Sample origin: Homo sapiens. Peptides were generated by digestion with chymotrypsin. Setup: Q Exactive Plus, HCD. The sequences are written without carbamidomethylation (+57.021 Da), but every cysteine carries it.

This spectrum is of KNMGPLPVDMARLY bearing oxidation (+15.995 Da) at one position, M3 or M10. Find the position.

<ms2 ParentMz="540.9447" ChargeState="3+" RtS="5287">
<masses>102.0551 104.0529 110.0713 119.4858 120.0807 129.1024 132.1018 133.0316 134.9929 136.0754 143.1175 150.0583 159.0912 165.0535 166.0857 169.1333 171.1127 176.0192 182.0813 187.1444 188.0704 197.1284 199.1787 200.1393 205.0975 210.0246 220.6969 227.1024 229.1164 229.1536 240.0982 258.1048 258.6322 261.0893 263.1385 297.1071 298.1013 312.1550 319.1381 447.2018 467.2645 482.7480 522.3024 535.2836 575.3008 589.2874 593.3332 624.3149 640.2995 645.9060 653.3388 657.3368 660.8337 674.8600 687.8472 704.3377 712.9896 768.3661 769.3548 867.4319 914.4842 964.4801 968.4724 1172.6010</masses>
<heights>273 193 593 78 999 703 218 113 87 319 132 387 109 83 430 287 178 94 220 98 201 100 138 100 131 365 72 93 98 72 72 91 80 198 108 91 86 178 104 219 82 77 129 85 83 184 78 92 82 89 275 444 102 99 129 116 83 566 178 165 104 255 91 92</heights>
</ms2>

Take y5 at 653.3388, b6 at 657.3368 and y6 at 768.3661: this evidence fits M3 and not M10. Result: site M3, KNM(+15.99)GPLPVDMARLY.

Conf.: 0.99
Interpreted peaks:
imm M	104.05
imm Y	136.08
y1	182.08
internal PVD	312.16
b4	447.20
y8²⁺	482.75
y4	522.30
b6-CH4SO	593.33
y5	653.34
b6	657.34
y6	768.37
y7	867.43
y8	964.48
b9	968.47